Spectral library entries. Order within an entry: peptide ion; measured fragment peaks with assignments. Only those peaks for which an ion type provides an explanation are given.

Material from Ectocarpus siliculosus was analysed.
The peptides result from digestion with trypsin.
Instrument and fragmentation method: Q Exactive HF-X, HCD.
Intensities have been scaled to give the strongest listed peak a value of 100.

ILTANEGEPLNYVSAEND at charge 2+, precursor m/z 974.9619
134.045 : 14.6 [y1]
136.076 : 58.6 [imm(Y)]
159.077 : 36.6 [int SA]
199.181 : 19.1 [a2]
201.087 : 24.8 [int AE]
226.082 : 29.1 [int NE-H2O]
227.175 : 21.5 [b2]
231.061 : 43.9 [y2-NH3]
244.093 : 31.1 [int NE]
248.088 : 100.0 [y2]
288.119 : 31.9 [int SAE]
325.187 : 45.8 [int PLN]
359.120 : 31.8 [y3-H2O]
360.102 : 23.0 [y3-NH3]
377.130 : 29.3 [y3]
377.182 : 15.4 [int NYV]
402.162 : 20.9 [int SAEN]
430.156 : 15.3 [y4-H2O]
431.140 : 15.9 [y4-NH3]
488.250 : 42.9 [int PLNY]
518.173 : 42.6 [y5-NH3]
535.198 : 31.4 [y5]
587.319 : 36.8 [int PLNYV]
625.318 : 14.7 [b6-NH3]
642.348 : 16.7 [b6]
810.399 : 20.8 [b8-H2O]
811.386 : 45.8 [b8-NH3]
828.410 : 41.9 [b8]
1038.545 : 14.9 [b10]
1104.486 : 15.1 [y10-NH3]
1121.510 : 23.5 [y10]
1152.588 : 32.8 [b11]
1315.652 : 21.6 [b12]
Probability: 99%